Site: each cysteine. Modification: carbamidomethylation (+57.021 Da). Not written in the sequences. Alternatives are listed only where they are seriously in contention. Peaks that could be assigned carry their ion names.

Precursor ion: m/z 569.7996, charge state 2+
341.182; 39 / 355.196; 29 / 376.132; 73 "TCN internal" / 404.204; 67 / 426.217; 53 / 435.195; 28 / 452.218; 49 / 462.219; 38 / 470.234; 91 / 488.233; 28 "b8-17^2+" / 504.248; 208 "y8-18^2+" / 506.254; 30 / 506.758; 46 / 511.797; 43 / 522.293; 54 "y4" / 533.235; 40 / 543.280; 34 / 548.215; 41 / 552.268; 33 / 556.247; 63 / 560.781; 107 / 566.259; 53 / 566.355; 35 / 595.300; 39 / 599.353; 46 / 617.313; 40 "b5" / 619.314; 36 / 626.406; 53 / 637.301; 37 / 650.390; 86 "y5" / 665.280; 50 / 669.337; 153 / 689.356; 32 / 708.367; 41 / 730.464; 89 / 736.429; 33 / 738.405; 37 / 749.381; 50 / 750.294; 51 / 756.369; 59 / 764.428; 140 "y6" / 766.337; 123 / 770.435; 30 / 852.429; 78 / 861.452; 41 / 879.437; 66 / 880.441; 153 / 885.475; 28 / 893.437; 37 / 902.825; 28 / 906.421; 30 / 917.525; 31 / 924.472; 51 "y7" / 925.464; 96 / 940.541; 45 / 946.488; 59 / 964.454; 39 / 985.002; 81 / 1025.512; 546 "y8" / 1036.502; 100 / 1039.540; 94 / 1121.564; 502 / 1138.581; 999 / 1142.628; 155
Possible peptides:
1) LTCNKFDLK (98%)
Modifications: only the fixed ones; Calculated monoisotopic mass: 1137.5852 Da; Mass error: -0.5 ppm; Share of listed intensity explained: 21%; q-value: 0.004; Measured neutral mass: 1137.585 Da

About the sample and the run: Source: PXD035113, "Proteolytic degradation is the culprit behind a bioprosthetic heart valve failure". The sample analysed here came from Homo sapiens. Enzyme used for proteolysis: trypsin. The mass spectrometer used for acquisition was maXis.